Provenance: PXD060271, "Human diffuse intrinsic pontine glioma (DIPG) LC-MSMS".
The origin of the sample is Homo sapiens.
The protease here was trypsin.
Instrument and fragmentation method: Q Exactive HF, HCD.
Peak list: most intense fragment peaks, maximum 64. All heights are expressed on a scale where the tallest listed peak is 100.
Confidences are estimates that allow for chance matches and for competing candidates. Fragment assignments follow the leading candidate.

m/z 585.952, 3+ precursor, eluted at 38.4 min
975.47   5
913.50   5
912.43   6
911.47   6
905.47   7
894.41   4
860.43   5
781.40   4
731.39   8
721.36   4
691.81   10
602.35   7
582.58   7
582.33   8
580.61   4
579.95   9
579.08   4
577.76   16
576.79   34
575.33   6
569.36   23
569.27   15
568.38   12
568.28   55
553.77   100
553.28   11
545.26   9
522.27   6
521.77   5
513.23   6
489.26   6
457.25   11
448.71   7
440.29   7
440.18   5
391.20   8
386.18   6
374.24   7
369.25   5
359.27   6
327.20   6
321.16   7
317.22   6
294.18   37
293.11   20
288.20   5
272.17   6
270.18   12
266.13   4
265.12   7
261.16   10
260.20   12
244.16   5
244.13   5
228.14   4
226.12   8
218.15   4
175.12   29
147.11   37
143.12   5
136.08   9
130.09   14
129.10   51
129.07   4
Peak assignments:
y1 +K: 147.11
y2 +N: 261.16
y3 +L: 374.24
y4 +D: 489.26
y5 +L: 602.35
y6 +E: 731.39
y7 +E: 860.43
y8 +D: 975.47
b6: 781.40
b6^2: 391.20
b7^2 +D: 448.71
b8^2 +E: 513.23
b9^2 +E: 577.76
b11^2 +LD: 691.81
y1-H2O: 129.10
y1-NH3: 130.09
y2-NH3: 244.13
precursor-H2O^3: 579.95
ID: HKKEEEDEELDLNK
Posterior probability: 99%
Mods: none
Chemical formula: C73H118N20O30
Calculated monoisotopic mass: 1754.8323 Da
Protein: Wings apart-like protein homolog (WAPL, Q7Z5K2)
Protein's organism: Homo sapiens
Neutral mass: 1754.834 Da
Residues whose order the peaks leave open: H1-E6